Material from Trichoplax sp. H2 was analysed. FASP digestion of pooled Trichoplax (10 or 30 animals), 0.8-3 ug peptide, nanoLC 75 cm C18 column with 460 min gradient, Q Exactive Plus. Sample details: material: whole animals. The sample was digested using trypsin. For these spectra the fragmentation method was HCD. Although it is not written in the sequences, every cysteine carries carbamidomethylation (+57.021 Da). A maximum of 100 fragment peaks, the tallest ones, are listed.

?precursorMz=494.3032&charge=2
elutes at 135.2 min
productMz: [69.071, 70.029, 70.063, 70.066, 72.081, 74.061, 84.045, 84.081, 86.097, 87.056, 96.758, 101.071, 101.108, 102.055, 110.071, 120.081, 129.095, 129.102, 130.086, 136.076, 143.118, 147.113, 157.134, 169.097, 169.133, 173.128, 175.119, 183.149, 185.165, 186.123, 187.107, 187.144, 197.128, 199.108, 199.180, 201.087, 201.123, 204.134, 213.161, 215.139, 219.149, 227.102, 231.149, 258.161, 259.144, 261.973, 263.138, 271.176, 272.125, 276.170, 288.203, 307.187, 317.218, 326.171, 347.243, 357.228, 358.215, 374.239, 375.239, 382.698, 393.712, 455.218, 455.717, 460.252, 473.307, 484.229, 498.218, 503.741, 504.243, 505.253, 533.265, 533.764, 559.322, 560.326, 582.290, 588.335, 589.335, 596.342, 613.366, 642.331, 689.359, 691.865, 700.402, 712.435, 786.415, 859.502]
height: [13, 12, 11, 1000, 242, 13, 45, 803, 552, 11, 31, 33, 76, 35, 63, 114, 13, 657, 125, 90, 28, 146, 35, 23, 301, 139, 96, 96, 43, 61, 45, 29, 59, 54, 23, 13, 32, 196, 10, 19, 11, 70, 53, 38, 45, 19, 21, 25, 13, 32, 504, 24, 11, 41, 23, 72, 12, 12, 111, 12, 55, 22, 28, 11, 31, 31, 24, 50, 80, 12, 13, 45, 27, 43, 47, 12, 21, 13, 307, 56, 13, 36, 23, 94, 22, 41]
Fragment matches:
70.066 Imm-P
84.081 Imm-K-NH3
86.097 Imm-L/I
288.203 y2
613.366 y5
169.133 VP-CO internal
72.081 Imm-V
120.081 Imm-F
375.239 b3
175.119 y1
712.435 y6
101.108 a1
357.228 b3-H2O
197.128 VP internal
259.144 b2-NH3
859.502 y7
326.171 PLD internal
258.161 b2-H2O
276.170 b2
271.176 y2-NH3
307.187 y5++
347.243 a3
700.402 b6
596.342 y5-NH3
358.215 b3-NH3
Top hit: KFVPLDLR
Confidence: 0.99
Not ruled out: none
Mods: none
Formula: C47H78N12O11
Bonds covered: 5 of 7
Source protein: Large ribosomal subunit protein uL29 (TRIADDRAFT_35487, B3RP19)
Order not shown by the fragments: P4-D6